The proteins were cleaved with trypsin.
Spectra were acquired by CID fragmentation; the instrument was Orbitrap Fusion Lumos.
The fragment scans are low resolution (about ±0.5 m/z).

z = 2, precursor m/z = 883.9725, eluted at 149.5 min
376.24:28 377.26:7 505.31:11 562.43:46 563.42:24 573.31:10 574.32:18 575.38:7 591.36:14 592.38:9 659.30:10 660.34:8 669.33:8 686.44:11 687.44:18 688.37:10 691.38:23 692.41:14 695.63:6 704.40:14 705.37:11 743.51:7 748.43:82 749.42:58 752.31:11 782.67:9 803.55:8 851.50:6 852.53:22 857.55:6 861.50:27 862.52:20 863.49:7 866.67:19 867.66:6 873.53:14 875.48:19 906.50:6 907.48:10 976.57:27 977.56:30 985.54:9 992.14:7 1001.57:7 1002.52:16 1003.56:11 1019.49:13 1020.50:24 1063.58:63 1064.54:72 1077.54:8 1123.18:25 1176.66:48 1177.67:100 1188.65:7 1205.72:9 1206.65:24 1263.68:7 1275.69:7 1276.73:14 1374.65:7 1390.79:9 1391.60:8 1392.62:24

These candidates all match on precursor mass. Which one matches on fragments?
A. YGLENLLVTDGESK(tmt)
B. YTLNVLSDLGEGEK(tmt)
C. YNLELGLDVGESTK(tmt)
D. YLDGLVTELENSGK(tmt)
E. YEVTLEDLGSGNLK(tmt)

Answer: B
Matched b and y ions by option: 6 for A, 18 for B, 4 for C, 6 for D and 5 for E.

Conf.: high
Identified fragments:
y1 376.24
y2 505.31
y3 562.43
y4 691.38
y5 748.43
y6 861.50
y7 976.57
y8 1063.58
y9 1176.66
y10 1275.69
y11++ 695.63
b5 591.36
b6 704.40
b8 906.50
b9 1019.49
b11 1205.72
b5-H2O 573.31
b5-NH3 574.32
b6-H2O 686.44
b6-NH3 687.44
b9-H2O 1001.57
b9-NH3 1002.52
b11-NH3 1188.65
b13-NH3 1374.65
a11 1177.67
y1 isotope 377.26
b5-NH3 isotope 575.38
b6-NH3 isotope 688.37
b9-NH3 isotope 1003.56